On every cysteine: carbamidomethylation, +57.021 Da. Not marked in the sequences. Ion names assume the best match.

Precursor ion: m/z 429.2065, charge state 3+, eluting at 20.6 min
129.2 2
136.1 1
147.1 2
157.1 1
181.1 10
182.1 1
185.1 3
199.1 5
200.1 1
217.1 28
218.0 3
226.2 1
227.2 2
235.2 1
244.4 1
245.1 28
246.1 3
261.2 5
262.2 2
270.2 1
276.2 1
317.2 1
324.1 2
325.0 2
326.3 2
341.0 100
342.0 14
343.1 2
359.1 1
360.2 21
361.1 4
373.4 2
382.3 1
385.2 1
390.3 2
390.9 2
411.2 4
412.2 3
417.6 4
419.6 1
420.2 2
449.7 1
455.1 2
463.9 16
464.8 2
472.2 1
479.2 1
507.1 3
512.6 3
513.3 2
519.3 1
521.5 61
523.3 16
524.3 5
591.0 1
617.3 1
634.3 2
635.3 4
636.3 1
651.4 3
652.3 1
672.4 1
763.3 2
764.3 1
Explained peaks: 261.2 [y2], 523.3 [y4], 651.4 [y5], 326.3 [y5^2], 521.5 [y8^2], 245.1 [b2], 507.1 [b4], 635.3 [b5], 634.3 [y5-NH3], 217.1 [a2], 360.2 [y3 or b3], 463.9 [y7^2 or b7^2], 524.3 [y4+i], 636.3 [b5+i], 652.3 [y5+i]
Putative peptide: DEDFKQYVNK
Match confidence: 99%
Calculated monoisotopic mass: 1284.5986 Da; Share of listed intensity explained: 49%; Precursor neutral mass: 1284.598 Da; Stretches of unproven order: D1-E2, D3-F4, Y7-V8, N9-K10

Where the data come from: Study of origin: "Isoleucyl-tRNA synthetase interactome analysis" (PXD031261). Source organism: Homo sapiens. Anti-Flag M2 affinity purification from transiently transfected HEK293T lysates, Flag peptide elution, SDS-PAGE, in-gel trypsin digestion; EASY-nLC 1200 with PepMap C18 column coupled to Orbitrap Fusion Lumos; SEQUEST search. Experimental condition: strain: HEK293T; material: cells (anti-Flag affinity purification eluate); treatment: bait: Flag-tagged IARS1 construct; extract: anti-Flag immunoprecipitation, in-gel trypsin digest. Protease: trypsin. Note that the instrument was Orbitrap Fusion Lumos. Fragments were measured at unit resolution, so match them within 0.5 m/z.